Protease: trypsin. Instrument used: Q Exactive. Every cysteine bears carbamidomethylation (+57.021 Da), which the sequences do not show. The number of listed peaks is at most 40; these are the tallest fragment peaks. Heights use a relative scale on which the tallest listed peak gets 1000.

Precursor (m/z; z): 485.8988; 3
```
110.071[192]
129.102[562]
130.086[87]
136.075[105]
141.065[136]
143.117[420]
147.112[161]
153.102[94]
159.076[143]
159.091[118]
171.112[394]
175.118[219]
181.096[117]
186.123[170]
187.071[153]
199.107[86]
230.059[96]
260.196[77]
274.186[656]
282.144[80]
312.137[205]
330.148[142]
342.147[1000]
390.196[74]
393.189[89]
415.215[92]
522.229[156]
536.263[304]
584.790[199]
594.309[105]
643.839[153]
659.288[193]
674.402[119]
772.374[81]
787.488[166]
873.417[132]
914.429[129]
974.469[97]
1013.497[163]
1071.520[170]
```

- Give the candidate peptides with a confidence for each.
  ADTPPTTLHESMR [0.99]

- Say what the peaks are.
  y1 (175.118), y3 (393.189), y4 (522.229), y5 (659.288), y5(2+) (330.148), y6 (772.374), y7 (873.417), y8 (974.469), y9 (1071.520), y9(2+) (536.263), y10(2+) (584.790), y10(3+) (390.196), b2 (187.071), a2 (159.076), immonium H (110.071)